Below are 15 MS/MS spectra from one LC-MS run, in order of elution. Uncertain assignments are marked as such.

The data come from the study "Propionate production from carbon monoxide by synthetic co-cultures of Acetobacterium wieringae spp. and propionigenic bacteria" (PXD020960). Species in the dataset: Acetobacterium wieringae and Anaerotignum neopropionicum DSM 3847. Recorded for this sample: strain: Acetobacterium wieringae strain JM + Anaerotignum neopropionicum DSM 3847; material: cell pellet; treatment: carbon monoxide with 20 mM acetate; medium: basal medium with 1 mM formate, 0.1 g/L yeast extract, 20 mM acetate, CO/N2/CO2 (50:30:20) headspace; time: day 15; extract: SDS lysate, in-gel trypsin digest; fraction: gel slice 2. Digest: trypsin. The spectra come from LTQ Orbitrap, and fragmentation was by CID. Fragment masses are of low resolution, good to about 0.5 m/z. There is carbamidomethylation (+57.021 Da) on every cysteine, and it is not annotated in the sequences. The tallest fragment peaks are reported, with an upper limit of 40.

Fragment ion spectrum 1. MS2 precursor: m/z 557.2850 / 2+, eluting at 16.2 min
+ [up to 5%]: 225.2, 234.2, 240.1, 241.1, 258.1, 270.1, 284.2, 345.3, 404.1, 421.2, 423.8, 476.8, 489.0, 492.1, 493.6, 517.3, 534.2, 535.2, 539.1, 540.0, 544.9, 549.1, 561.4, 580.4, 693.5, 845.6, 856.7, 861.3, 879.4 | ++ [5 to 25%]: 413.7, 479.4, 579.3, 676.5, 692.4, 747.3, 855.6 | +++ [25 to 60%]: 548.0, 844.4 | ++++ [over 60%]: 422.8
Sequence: VGIPADGTNGGR
ID confidence: 90%
Fragment ions: 421.2 b5-NH3, 422.8 y9++, 479.4 y10++, 548.0 parent-H2O++, 561.4 y6, 676.5 y7, 747.3 y8, 844.4 y9

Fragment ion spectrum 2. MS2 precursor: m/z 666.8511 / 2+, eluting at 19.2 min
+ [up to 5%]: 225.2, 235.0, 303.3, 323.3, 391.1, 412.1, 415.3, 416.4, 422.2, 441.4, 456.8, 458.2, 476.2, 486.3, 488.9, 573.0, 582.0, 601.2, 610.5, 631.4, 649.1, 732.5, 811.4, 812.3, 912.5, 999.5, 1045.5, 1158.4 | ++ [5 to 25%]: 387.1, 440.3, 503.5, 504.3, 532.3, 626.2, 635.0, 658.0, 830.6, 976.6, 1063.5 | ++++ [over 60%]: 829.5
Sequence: IGVSM(+15.99)PTQSLQR
ID confidence: 99%
Fragment ions: 303.3 y2, 416.4 y3, 476.2 a5, 488.9 y8++, 503.5 y4, 504.3 b5, 532.3 y9++, 573.0 y10-H2O++, 582.0 y10++, 610.5 y11++, 631.4 y5, 658.0 parent-H2O++, 732.5 y6, 811.4 y7-H2O, 812.3 y7-H2O isotope, 829.5 y7, 976.6 y8, 1063.5 y9

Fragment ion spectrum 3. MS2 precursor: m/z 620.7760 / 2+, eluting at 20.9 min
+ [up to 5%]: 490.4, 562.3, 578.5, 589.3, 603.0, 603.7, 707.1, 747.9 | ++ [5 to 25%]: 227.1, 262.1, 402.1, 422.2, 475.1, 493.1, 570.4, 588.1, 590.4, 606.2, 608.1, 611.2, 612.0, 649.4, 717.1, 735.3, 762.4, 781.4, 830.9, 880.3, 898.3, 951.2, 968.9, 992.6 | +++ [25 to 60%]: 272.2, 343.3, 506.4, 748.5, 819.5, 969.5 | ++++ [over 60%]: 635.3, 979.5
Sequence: TCCAIEYAPR
ID confidence: 99%
Fragment ions: 262.1 b2, 272.2 y2, 343.3 y3, 422.2 b3, 475.1 b4-H2O, 490.4 y8++, 493.1 b4, 506.4 y4, 570.4 y9++, 606.2 b5, 635.3 y5, 735.3 b6, 748.5 y6, 819.5 y7, 880.3 b7-H2O, 898.3 b7, 969.5 b8, 979.5 y8

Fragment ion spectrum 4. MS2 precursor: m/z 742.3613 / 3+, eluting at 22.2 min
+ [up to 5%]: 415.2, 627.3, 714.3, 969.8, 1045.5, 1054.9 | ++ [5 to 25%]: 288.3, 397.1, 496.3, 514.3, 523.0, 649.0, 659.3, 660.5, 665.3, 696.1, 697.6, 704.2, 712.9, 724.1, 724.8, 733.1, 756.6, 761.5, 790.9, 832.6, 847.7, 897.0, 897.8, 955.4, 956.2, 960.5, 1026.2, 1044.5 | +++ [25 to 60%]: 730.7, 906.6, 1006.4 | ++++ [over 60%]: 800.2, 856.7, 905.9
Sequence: VDTVVISSQHDPDATNEEIR
ID confidence: 99%
Fragment ions: 288.3 y2, 415.2 b4, 496.3 b5-H2O, 514.3 b5, 523.0 y9++, 627.3 b6, 649.0 y11++, 660.5 y5, 697.6 b13++, 712.9 y12++, 724.1 b14-H2O++, 733.1 b14++, 756.6 y13++, 761.5 y6, 800.2 y14++, 832.6 y7, 847.7 y15-H2O++, 856.7 y15++, 905.9 y16++, 955.4 y17++, 960.5 b18-H2O++, 969.8 b18++, 1006.4 y18++, 1026.2 b19++, 1044.5 y9, 1045.5 y9 isotope

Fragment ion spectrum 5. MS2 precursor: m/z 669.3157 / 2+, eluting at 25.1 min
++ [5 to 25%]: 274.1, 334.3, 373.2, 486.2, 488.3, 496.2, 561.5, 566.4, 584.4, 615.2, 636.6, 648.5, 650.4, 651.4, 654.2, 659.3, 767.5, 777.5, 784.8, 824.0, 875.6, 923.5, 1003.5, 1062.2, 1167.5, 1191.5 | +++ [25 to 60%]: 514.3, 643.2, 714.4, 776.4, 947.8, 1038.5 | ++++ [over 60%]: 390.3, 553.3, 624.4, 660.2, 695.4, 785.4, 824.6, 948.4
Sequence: GIEDVEAAYNEK
ID confidence: 99%
Fragment ions: 373.2 y3-NH3, 390.3 y3, 486.2 a5, 496.2 b5-H2O, 514.3 b5, 553.3 y4, 584.4 y10++, 624.4 y5, 660.2 parent-H2O++, 695.4 y6, 714.4 b7, 767.5 b8-H2O, 785.4 b8, 824.6 y7, 923.5 y8, 948.4 b9, 1038.5 y9, 1167.5 y10, 1191.5 b11

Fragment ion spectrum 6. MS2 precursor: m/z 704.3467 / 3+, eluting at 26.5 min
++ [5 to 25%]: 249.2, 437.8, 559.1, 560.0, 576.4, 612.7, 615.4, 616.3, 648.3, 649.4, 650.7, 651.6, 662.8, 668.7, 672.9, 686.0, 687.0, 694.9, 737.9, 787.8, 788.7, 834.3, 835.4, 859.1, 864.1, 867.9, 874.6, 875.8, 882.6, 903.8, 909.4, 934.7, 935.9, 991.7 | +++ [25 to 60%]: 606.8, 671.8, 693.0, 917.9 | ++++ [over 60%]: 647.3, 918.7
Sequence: YLTCTGDAIKNPQTMEIR
ID confidence: 90%
Fragment ions: 249.2 a2, 437.8 y7++, 559.1 y9++, 606.8 y10-H2O++ or y16-H2O+++, 612.7 y16+++, 615.4 y10++, 787.8 y14++, 867.9 y15++, 874.6 y7, 882.6 b8, 917.9 y16++

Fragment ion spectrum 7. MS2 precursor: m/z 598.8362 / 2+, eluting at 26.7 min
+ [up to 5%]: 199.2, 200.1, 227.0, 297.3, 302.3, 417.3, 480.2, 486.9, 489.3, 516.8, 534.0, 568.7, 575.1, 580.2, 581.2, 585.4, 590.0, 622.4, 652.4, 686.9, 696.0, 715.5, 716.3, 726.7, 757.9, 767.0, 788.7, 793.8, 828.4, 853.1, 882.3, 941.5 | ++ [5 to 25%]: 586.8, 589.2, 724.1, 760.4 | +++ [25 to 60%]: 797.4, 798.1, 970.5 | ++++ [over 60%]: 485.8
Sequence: IIPINENLDR
ID confidence: 70%
Fragment ions: 227.0 b2, 485.8 y8++, 760.4 y6, 970.5 y8

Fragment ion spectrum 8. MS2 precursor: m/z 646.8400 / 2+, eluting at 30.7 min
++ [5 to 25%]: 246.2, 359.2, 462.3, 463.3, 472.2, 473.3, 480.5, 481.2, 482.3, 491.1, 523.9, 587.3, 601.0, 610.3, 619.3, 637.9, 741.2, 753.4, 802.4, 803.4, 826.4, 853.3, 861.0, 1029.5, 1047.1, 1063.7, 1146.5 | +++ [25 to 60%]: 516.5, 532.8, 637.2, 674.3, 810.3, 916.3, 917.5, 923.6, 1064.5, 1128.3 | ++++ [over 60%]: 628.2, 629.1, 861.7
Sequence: EVFDQSDIIVK
ID confidence: 99%
Fragment ions: 246.2 y2, 359.2 y3, 472.2 y4, 491.1 b4, 532.8 y9++, 587.3 y5, 619.3 b5, 637.9 parent-H2O++, 674.3 y6, 802.4 y7, 803.4 y7 isotope, 916.3 b8-H2O, 917.5 y8, 1064.5 y9, 1146.5 b10

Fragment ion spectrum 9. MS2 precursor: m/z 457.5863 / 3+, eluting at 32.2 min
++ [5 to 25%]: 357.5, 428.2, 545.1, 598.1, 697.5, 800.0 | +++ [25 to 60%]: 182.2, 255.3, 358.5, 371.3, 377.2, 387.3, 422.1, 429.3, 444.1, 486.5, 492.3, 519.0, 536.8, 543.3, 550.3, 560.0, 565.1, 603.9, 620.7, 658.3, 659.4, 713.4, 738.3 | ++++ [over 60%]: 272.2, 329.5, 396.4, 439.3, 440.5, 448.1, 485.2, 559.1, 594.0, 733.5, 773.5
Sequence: IANM(+15.99)LVDINVPR
ID confidence: 99%
Fragment ions: 272.2 y2, 329.5 b6++, 357.5 y6++, 371.3 y3, 387.3 b7++, 428.2 b4-H2O, 444.1 b8++, 485.2 y4, 536.8 y9++, 550.3 b10++, 559.1 b5, 594.0 y10++, 598.1 y5, 658.3 b6, 713.4 y6, 773.5 b7

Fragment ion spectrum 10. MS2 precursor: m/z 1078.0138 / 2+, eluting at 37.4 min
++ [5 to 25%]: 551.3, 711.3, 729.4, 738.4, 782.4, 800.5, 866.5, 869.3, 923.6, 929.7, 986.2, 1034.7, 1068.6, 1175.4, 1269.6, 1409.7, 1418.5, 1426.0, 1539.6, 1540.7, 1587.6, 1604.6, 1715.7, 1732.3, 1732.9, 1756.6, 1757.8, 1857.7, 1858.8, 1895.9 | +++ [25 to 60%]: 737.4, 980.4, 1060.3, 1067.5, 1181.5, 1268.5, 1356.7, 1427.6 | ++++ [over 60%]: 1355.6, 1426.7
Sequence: SPLTGCIASSNSGGEWGAYLK
ID confidence: 99%
Fragment ions: 551.3 y5, 711.3 b7-H2O, 729.4 b7, 737.4 y6, 738.4 y6 isotope, 782.4 b8-H2O, 800.5 b8, 866.5 y7, 869.3 b9-H2O, 923.6 y8, 929.7 y18++, 980.4 y9, 986.2 y19++, 1034.7 y20++, 1067.5 y10, 1068.6 y10 isotope, 1175.4 b12, 1181.5 y11, 1268.5 y12, 1269.6 y12 isotope, 1355.6 y13, 1356.7 y13 isotope, 1418.5 b15, 1426.7 y14, 1427.6 y14 isotope, 1539.6 y15, 1540.7 y15 isotope, 1587.6 b16-NH3, 1604.6 b16, 1715.7 b18-NH3, 1732.9 b18, 1756.6 y17, 1857.7 y18, 1858.8 y18 isotope, 1895.9 b19

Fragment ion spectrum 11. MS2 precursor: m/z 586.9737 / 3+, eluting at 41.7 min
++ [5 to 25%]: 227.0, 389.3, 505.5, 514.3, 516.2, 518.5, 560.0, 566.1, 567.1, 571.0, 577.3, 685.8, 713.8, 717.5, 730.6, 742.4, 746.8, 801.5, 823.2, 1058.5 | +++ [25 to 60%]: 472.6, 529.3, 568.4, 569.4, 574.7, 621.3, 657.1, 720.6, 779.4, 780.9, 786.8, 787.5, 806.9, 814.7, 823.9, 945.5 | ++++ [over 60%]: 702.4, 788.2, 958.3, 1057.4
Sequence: VVSEVAEDEVLAELEK
ID confidence: 90%
Fragment ions: 389.3 y3, 514.3 b5, 518.5 y4, 529.3 b10++, 567.1 b6-H2O, 621.3 b12++, 685.8 b13++, 702.4 y6, 742.4 b14++, 780.9 y14++, 801.5 y7, 806.9 b15++, 958.3 b9, 1057.4 b10, 1058.5 b10 isotope

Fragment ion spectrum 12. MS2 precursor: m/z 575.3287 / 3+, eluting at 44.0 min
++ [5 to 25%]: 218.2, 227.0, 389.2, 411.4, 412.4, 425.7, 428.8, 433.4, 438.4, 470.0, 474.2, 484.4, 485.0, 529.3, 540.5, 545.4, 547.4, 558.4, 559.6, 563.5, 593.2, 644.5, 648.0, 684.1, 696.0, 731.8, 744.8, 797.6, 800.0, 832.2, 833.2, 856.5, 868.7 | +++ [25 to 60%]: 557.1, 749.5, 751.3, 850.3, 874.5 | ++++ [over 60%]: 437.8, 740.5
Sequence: LIAIEPNVPSFLPDAK
ID confidence: 90%
Fragment ions: 218.2 y2, 227.0 b2, 389.2 y7++, 411.4 b4, 425.7 b8++, 428.8 y8-H2O++, 437.8 y8++, 474.2 b9++, 540.5 b5, 593.2 y11++, 648.0 b12++, 740.5 y14-H2O++, 749.5 y14++, 751.3 b7, 850.3 b8, 856.5 y8-H2O, 874.5 y8

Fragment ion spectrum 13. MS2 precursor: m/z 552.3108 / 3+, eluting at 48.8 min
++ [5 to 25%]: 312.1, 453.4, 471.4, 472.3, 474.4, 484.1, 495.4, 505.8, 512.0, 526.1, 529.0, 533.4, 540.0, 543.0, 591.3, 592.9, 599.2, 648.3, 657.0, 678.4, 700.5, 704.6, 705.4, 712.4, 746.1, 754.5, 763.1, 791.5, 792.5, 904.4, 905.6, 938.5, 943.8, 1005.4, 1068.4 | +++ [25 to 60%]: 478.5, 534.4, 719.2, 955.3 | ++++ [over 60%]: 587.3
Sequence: TGIAQQLNEIINAAAK
ID confidence: 90%
Fragment ions: 453.4 b5-H2O, 471.4 b5, 474.4 y5, 478.5 b9++, 529.0 y10++, 534.4 b10++, 587.3 y6, 591.3 b11++, 592.9 y11++, 599.2 b6, 657.0 y12++, 700.5 y7, 712.4 b7, 719.2 b14++, 746.1 b15-H2O++, 938.5 b9-NH3, 955.3 b9, 1068.4 b10

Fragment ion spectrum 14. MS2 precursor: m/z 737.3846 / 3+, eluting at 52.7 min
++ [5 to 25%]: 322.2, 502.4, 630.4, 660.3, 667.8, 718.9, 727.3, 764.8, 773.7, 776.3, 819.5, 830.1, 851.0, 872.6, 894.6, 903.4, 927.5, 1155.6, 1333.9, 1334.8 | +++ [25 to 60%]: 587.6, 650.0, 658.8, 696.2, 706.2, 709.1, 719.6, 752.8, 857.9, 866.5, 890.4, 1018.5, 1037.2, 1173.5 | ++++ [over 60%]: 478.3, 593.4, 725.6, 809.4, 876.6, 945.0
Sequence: EAGFSGVQNFPTVGLIDGVFR
ID confidence: 99%
Fragment ions: 322.2 y2, 478.3 y4, 587.6 y11++, 593.4 y5, 630.4 b7-H2O, 658.8 b13-H2O++, 667.8 b13++, 696.2 b14++, 706.2 y6, 752.8 b15++, 776.3 b8, 809.4 b16++, 819.5 y7, 851.0 y16-H2O++, 857.9 b17-H2O++, 876.6 y8, 890.4 b9, 894.6 y17-H2O++, 903.4 y17++, 945.0 b19++, 1018.5 b20++, 1155.6 y11-H2O, 1173.5 y11

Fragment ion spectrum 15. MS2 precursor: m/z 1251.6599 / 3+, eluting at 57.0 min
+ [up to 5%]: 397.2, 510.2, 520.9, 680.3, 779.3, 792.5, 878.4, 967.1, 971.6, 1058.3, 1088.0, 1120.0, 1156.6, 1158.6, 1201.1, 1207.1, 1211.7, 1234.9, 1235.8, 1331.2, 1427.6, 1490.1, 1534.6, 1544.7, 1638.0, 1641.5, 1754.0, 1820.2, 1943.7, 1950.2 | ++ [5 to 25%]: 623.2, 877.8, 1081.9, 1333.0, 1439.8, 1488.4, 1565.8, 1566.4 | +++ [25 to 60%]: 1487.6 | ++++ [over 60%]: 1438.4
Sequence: (-17.03)-QGLDLIGVVPLDQNVFEYDAYGKPLVQLPADSPAK
ID confidence: 90%
Fragment ions: 397.2 b4, 510.2 b5, 623.2 b6, 680.3 b7, 779.3 b8, 878.4 b9, 967.1 y18++, 1081.9 y30+++, 1333.0 y24++, 1438.4 y26++, 1487.6 y27++, 1534.6 b28++, 1544.7 b15, 1565.8 y29++ or y15-H2O